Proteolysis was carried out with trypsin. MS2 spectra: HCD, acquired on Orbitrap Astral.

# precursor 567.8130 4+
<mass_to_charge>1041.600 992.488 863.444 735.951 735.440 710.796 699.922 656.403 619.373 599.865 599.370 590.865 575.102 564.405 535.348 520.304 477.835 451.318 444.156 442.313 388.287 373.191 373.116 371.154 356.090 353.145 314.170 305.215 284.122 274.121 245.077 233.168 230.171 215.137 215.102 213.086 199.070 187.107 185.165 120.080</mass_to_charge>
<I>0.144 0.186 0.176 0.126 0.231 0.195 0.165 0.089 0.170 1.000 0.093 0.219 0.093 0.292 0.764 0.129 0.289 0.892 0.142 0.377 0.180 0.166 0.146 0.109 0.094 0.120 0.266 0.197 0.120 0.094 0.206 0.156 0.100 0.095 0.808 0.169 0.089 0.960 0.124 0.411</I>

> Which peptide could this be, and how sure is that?
DVVIC[+57.0215]PDASLEDAK[+304.2071]K[+304.2071]
Confidence in the match: very high

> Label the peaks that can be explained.
a2 187.107 | PD internal 213.086 | b2 215.102 | ED internal 245.077 | IC[+57.0215] internal 274.121 | PDA internal 284.122 | intact tag 305.215 | b3 314.170 | PDAS internal 371.154 | C[+57.0215]PD internal 373.116 | VIC[+57.0215] internal 373.191 | y2^2 442.313 | C[+57.0215]PDA internal 444.156 | y1 451.318 | y3^2 477.835 | y4^2 535.348 | y5-H2O^2 590.865 | y5^2 599.865 | DAK[+304.2071] internal 619.373 | y6^2 656.403 | y7^2 699.922 | y8^2 735.440

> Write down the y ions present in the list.
y1, y2, y3, y4, y5, y6, y7 and y8.

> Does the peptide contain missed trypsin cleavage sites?
Missed cleavages: 1; C-terminal to K14.

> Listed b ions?
b2 and b3.

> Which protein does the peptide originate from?
Parkinson disease protein 7 (PARK7, Q99497), residues 49 to 63.